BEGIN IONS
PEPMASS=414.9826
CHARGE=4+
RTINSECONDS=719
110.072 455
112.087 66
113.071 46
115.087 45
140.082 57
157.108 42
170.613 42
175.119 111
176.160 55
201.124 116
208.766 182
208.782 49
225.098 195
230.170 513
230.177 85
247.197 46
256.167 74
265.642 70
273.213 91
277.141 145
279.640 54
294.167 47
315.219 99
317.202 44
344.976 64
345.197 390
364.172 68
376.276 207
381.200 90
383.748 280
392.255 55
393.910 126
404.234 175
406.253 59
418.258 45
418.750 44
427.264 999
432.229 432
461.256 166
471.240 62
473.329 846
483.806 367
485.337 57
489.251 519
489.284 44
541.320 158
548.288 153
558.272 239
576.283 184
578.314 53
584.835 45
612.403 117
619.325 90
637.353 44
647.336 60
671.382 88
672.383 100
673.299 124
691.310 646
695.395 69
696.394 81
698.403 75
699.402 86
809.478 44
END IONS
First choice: (tmt)-DSGSDLSHRPK(tmt)
Est. probability: 99%
Mass error: +1.0 ppm
Matched intensity: 77%
Bonds covered: 10 of 10
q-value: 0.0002
Source protein: Histone acetyltransferase KAT7 (KAT7, O95251)
Neutral mass: 1655.901 Da
Ion assignments: 110.072: imm(H); 112.087: imm(R-NH3); 201.124: internal-LS; 225.098: internal-SH; 230.170: intact tag; 256.167: y4 3+; 294.167: internal-HR; 315.219: y3 2+; 317.202: a1; 345.197: b1; 376.276: y1; 381.200: internal-SHR; 383.748: y4 2+; 404.234: a2; 418.258: y5-H2O 2+; 418.750: y5-NH3 2+; 427.264: y5 2+; 432.229: b2; 461.256: a3; 471.240: b3-H2O; 473.329: y2; 483.806: y6 2+; 489.251: b3; 541.320: y7 2+; 548.288: a4; 558.272: b4-H2O; 576.283: b4; 584.835: y8 2+; 612.403: y3-NH3; 673.299: b5-H2O; 691.310: b5

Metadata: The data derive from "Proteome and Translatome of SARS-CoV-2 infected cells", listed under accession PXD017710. Sample organism: Homo sapiens. Conditions of this sample: run type: fraction series; material: cells; fraction: 7. Proteolytic enzyme: trypsin. Which instrument and fragmentation? Q Exactive HF and HCD.